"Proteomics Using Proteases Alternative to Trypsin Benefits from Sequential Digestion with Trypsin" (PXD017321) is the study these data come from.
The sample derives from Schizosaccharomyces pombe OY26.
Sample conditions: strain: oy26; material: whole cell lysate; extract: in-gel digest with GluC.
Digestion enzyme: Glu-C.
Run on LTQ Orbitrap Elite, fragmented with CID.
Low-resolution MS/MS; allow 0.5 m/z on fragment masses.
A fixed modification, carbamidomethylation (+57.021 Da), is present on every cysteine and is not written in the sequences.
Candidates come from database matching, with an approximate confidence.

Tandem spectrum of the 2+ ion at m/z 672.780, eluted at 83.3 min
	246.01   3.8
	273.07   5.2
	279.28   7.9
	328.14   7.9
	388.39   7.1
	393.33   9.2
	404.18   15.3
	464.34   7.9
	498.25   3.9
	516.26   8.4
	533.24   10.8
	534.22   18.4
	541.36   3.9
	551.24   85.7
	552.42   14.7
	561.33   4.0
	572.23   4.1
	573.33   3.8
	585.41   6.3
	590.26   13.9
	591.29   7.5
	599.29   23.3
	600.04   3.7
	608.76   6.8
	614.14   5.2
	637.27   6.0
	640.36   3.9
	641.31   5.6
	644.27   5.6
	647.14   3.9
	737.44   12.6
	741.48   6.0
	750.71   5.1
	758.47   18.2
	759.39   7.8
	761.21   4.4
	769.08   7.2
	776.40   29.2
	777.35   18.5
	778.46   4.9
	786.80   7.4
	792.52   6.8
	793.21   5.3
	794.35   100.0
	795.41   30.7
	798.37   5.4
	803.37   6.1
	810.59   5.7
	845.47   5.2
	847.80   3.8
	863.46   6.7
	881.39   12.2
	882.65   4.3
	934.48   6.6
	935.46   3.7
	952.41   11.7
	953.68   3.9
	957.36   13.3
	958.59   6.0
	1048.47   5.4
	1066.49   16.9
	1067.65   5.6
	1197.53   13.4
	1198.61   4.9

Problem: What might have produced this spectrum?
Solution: {"TTGQYGWSANME": "very high"}

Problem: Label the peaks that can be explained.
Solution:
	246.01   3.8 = unassigned
	273.07   5.2 = unassigned
	279.28   7.9 = unassigned
	328.14   7.9 = unassigned
	388.39   7.1 = unassigned
	393.33   9.2 = y3
	404.18   15.3 = unassigned
	464.34   7.9 = y4
	498.25   3.9 = unassigned
	516.26   8.4 = unassigned
	533.24   10.8 = b5-H2O or y5-H2O
	534.22   18.4 = b5-NH3 or y5-NH3
	541.36   3.9 = unassigned
	551.24   85.7 = y5 or b5
	552.42   14.7 = unassigned
	561.33   4.0 = unassigned
	572.23   4.1 = unassigned
	573.33   3.8 = unassigned
	585.41   6.3 = unassigned
	590.26   13.9 = b6-H2O
	591.29   7.5 = unassigned
	599.29   23.3 = unassigned
	600.04   3.7 = unassigned
	608.76   6.8 = unassigned
	614.14   5.2 = unassigned
	637.27   6.0 = unassigned
	640.36   3.9 = unassigned
	641.31   5.6 = unassigned
	644.27   5.6 = unassigned
	647.14   3.9 = unassigned
	737.44   12.6 = y6
	741.48   6.0 = unassigned
	750.71   5.1 = unassigned
	758.47   18.2 = unassigned
	759.39   7.8 = unassigned
	761.21   4.4 = unassigned
	769.08   7.2 = unassigned
	776.40   29.2 = b7-H2O
	777.35   18.5 = unassigned
	778.46   4.9 = unassigned
	786.80   7.4 = unassigned
	792.52   6.8 = unassigned
	793.21   5.3 = unassigned
	794.35   100.0 = y7
	795.41   30.7 = y7 M+1
	798.37   5.4 = unassigned
	803.37   6.1 = unassigned
	810.59   5.7 = unassigned
	845.47   5.2 = unassigned
	847.80   3.8 = unassigned
	863.46   6.7 = b8-H2O
	881.39   12.2 = b8
	882.65   4.3 = unassigned
	934.48   6.6 = b9-H2O
	935.46   3.7 = unassigned
	952.41   11.7 = b9
	953.68   3.9 = unassigned
	957.36   13.3 = y8
	958.59   6.0 = unassigned
	1048.47   5.4 = b10-H2O
	1066.49   16.9 = b10
	1067.65   5.6 = b10 M+1
	1197.53   13.4 = b11
	1198.61   4.9 = b11 M+1

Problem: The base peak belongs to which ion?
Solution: The peak at m/z 794.35 belongs to y7, i.e. the last 7 residues (GWSANME), charge 1+.